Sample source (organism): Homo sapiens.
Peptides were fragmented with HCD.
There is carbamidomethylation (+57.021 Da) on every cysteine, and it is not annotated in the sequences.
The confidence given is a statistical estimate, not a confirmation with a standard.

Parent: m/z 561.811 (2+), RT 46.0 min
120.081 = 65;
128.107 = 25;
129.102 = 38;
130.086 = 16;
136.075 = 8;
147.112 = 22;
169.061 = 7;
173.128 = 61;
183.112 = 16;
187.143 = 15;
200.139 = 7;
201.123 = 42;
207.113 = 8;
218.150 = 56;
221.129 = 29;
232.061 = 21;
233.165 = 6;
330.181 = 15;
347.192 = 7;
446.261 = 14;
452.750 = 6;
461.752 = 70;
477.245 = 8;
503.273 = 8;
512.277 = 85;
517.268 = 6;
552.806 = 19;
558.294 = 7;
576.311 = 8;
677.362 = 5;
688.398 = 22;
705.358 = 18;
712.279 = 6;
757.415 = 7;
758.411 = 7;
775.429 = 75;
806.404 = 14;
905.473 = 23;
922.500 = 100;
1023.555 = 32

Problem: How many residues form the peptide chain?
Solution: 10 amino acid residues.

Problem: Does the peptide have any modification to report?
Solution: No, none to report.

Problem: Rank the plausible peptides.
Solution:
* VTFSNKVEAK, 99%

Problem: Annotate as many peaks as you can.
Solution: y1 (147.112), y2 (218.150), y3 (347.192), y4 (446.261), y6 (688.398), y7 (775.429), y8 (922.500), y8++ (461.752), y9 (1023.555), y9++ (512.277), b2 (201.123), b6 (677.362), b8 (905.473), y1-H2O (129.102), y1-NH3 (130.086), y2-H2O (200.139), y7-H2O (757.415), y8-H2O++ (452.750), y9-H2O++ (503.273), b2-H2O (183.112), b3-H2O (330.181), b7-H2O (758.411), a2 (173.128), precursor-H2O++ (552.806), FSNK internal (477.245), imm(F) (120.081)

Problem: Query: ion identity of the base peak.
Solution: That peak, m/z 922.500, is y8: the last 8 residues (FSNKVEAK), charge 1+.